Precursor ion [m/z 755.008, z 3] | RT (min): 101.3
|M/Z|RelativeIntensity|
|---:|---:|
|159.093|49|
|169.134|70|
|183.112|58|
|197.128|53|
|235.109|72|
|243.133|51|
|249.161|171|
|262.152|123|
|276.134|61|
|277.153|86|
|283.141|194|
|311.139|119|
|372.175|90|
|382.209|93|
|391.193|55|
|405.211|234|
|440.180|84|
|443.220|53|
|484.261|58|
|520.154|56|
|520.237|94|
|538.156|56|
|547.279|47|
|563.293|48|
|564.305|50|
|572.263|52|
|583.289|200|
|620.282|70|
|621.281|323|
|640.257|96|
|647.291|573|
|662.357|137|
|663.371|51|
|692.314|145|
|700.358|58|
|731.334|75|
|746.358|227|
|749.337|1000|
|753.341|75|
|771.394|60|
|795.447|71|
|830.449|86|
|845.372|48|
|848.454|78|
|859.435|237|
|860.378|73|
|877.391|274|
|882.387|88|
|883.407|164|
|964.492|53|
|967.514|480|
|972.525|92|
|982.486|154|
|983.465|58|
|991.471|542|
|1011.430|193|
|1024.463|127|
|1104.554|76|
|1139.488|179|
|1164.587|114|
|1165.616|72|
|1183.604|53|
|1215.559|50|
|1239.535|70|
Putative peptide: FYEAELEELDFQGATEESR
Confidence: 99%
Mods: none
Formula: C99H143N23O38
Cleavages seen: 15 of 18
Stretches of unproven order: F1-Y2, A4-E5, S18-R19
Ion assignments: y7 (749.337), y5 (621.281), y8 (877.391), a2 (283.141), b8 (1011.430), y10 (1139.488), y6 (692.314), y9 (1024.463), y2 (262.152), b2 (311.139), b5 (640.257), y4 (520.237), internal ELE (372.175), b7 (882.387), b3 (440.180), b6 (753.341), y7-H2O (731.334), y8-NH3 (860.378), b10 (1239.535), y3 (391.193)

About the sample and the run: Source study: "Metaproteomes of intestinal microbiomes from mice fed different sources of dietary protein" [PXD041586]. The protein sample was treated with trypsin for digestion. Instrument: Q Exactive HF; fragmentation: HCD.